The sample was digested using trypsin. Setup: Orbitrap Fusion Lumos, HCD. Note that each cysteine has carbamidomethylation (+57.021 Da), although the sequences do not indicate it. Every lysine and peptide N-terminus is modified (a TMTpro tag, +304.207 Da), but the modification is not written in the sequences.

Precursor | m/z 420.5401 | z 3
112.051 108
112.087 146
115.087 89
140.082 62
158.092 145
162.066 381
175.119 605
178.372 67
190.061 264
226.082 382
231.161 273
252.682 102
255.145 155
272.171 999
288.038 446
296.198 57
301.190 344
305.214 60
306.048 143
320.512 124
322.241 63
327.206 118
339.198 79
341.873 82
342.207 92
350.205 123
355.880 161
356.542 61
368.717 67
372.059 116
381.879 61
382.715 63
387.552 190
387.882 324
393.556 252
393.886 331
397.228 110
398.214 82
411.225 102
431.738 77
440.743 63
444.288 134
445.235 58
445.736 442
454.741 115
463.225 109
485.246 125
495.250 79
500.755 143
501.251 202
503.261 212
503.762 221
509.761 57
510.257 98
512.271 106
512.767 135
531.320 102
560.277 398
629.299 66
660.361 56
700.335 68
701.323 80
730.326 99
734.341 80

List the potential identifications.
{"RSESGS[+79.9663]PR": "99%"}

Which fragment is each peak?
y1 (175.119) | y2 (272.171) | b1^2+ (231.161) | b3^2+ (339.198) | b4^2+ (382.715) | b5^2+ (411.225) | y1-NH3 (158.092) | y2-NH3 (255.145) | y4-H3PO4 (398.214) | y5-H3PO4 (485.246) | y7-H3PO4 (701.323) | b2-NH3 (531.320) | b3-NH3 (660.361) | b6-H3PO4^2+ (445.736) | p-H3PO4^3+ (387.882) | R-NH3 immonium (112.087) | intact tag (305.214)